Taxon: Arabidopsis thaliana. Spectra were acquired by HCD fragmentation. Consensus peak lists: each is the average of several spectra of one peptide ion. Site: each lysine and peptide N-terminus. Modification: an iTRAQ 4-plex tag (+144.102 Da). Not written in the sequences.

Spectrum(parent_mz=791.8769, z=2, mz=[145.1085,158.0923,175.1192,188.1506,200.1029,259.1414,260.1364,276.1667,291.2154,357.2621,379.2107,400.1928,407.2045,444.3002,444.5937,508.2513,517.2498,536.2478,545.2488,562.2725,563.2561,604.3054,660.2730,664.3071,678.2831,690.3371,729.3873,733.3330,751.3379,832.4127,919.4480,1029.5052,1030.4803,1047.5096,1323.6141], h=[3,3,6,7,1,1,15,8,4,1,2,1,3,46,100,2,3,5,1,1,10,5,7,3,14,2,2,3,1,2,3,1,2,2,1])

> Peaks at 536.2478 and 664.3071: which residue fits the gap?
For a gap of 128.0593, the match is glutamine (Q), with residue mass 128.0586.

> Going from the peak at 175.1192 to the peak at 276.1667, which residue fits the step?
Gap 101.0475: threonine (T), residue mass 101.0477.

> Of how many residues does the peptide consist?
It has 12 residues.

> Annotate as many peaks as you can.
175.1192 y1+ +R | 276.1667 y2+ +T | 604.3054 y5+ +AQE | 832.4127 y7+ +VE | 919.4480 y8+ +S | 1047.5096 y9+ +Q | 1323.6141 y11+ +FE | 260.1364 b1+ +D | 407.2045 b2+ +F | 536.2478 b3+ +E | 664.3071 b4+ +Q | 751.3379 b5+ +S | 158.0923 y1-NH3+ | 259.1414 y2-NH3+ | 1029.5052 y9-H2O+ | 1030.4803 y9-NH3+ | 379.2107 a2+ | 508.2513 a3+ | 145.1085 tag ion

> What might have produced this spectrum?
DFEQSVEAQETR
ID confidence: secure

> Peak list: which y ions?
y1, y2, y5, y7, y8, y9 and y11.

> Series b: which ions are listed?
b1, b2, b3, b4 and b5.

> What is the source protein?
V-type proton ATPase subunit C (VHA-C, Q9SDS7), residues 249 to 260.

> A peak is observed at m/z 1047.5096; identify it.
m/z: 1047.5096 | Ion: y9+ | Description: the last 9 residues (QSVEAQETR), charge 1+